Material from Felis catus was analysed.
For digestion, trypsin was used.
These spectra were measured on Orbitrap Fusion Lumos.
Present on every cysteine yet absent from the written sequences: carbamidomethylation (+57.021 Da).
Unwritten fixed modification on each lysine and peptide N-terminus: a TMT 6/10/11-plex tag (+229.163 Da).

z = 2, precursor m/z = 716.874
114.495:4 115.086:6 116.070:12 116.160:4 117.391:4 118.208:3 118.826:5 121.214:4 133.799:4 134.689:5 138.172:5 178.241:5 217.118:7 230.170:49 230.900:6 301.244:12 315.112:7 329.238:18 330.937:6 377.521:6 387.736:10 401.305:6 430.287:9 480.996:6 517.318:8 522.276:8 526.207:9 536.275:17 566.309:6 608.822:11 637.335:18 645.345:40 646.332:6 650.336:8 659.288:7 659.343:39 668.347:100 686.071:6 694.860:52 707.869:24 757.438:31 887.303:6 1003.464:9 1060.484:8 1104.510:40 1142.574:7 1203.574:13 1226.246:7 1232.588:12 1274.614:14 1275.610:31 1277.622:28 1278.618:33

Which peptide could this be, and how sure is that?
VTSTRPCGAGTP, probability 99%

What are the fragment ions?
230.170 [intact tag] | 1104.510 [y11] | 659.343 [b11²⁺] | 757.438 [b5-NH3] | 707.869 [prec-H2O²⁺] | 329.238 [b1] | 536.275 [b8-NH3²⁺] | 116.070 [y1] | 301.244 [a1] | 608.822 [b10²⁺] | 430.287 [b2] | 1003.464 [y10] | 650.336 [b11-H2O²⁺] | 517.318 [b3] | 315.112 [int(PCG)] | 1142.574 [b9-NH3] | 217.118 [y2]

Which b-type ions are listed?
b1, b2, b3, b10 and b11.

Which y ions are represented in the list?
y1, y2, y10 and y11.